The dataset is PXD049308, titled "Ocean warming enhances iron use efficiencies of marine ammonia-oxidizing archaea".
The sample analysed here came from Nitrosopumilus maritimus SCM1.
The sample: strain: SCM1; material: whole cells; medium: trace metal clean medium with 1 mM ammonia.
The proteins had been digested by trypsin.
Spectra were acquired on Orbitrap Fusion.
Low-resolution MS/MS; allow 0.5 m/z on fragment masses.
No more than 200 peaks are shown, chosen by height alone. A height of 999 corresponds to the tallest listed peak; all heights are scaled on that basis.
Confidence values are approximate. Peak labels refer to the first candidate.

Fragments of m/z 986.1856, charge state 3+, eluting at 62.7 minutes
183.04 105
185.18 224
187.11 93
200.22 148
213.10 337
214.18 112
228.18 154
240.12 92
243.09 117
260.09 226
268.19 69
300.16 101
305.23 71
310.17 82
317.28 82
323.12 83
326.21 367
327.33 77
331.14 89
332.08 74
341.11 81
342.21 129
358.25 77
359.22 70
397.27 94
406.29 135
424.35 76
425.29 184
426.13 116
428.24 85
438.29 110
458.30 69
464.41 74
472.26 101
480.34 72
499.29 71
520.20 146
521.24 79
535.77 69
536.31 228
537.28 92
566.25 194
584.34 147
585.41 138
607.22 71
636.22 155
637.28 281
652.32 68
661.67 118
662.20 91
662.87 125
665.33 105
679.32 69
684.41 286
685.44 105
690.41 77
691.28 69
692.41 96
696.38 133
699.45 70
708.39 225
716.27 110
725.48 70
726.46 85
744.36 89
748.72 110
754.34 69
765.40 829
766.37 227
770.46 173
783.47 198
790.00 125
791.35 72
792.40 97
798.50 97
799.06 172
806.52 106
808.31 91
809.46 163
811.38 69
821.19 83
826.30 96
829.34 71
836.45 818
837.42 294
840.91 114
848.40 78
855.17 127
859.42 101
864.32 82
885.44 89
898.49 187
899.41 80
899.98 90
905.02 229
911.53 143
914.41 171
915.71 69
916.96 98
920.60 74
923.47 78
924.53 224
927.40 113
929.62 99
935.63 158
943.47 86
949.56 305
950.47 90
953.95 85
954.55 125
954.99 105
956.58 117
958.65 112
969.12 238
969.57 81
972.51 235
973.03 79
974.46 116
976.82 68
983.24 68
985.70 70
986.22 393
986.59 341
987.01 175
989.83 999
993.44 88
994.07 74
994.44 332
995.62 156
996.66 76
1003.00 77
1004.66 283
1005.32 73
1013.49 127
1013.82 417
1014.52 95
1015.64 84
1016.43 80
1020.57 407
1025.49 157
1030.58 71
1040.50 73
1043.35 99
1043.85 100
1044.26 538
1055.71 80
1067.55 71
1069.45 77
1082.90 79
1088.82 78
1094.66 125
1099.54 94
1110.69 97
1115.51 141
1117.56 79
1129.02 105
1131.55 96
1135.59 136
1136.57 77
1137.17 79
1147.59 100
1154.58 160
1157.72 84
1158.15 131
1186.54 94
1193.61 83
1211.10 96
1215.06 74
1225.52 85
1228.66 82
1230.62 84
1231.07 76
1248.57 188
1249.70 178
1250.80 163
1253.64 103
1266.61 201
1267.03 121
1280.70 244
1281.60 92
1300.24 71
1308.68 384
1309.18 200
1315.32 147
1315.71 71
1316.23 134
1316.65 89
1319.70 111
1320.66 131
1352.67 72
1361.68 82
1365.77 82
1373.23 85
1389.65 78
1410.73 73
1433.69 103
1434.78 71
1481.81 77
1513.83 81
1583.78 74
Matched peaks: 185.18: a2; 213.10: b2; 305.23: y3; 326.21: b3; 406.29: y4; 425.29: b4; 566.25: y5; 637.28: y6; 684.41: b6; 685.44: b6 isotope; 690.41: y7-H2O; 708.39: y7; 765.40: y8; 766.37: y8 isotope; 783.47: b7; 798.50: b14++; 836.45: y9; 837.42: y9 isotope; 855.17: b15++; 898.49: b8; 899.41: b8 isotope; 911.53: b16++; 949.56: y10; 950.47: y10 isotope; 969.12: b17++; 972.51: y19++; 1004.66: b18++; 1013.49: b9; 1020.57: y11; 1110.69: b10; 1117.56: y12-H2O; 1135.59: y12; 1136.57: y12 isotope; 1137.17: y22++; 1230.62: y13-H2O; 1248.57: y13; 1249.70: y13 isotope; 1361.68: y14
Top candidate: VLIVC(cam)VVDDPKLDEILDAIAGAAC(cam)TGTK, probability 0.99
Chemical formula: C128H218N32O43S2
Precursor error: +1.8 ppm
Bonds covered: 20 of 27
Source protein: Nitrogen regulatory protein P-II (Nmar_1317, A9A2H4)
Organism: Nitrosopumilus maritimus
Neutral mass: 2955.535 Da